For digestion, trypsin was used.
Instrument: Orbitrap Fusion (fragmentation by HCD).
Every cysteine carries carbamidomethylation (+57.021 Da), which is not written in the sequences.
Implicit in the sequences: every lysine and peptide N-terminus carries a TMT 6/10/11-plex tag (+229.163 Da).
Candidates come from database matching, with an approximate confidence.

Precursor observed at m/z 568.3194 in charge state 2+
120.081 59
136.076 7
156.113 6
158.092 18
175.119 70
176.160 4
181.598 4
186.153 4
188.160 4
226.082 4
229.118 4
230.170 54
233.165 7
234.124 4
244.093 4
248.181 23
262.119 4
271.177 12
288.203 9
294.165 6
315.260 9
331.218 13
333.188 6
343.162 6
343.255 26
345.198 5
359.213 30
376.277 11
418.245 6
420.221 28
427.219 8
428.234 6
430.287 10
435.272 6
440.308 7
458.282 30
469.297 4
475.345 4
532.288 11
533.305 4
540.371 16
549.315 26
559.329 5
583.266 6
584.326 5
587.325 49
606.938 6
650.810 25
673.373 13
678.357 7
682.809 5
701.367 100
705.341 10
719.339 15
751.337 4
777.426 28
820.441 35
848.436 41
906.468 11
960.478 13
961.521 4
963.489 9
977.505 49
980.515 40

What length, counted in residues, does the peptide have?
7 amino acid residues.

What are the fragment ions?
120.081 = F immonium, 158.092 = y1-17, 175.119 = y1, 226.082 = internal EN-18, 229.118 = internal VE, 230.170 = tag ion, 234.124 = internal NF-28, 244.093 = internal EN, 262.119 = internal NF, 271.177 = y2-17, 288.203 = y2, 331.218 = a1, 343.162 = internal VEN, 359.213 = b1, 418.245 = y3-17, 430.287 = a2, 435.272 = y3, 458.282 = b2, 532.288 = y4-17, 549.315 = y4, 559.329 = a3, 587.325 = b3, 673.373 = a4, 678.357 = y5, 701.367 = b4, 777.426 = y6, 820.441 = a5, 848.436 = b5, 961.521 = b6

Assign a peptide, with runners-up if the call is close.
{"EVENFLR": "firm"}

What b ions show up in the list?
b1, b2, b3, b4, b5 and b6.

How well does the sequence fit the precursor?
We calculate m/z 568.3191, so the error is +0.6 ppm.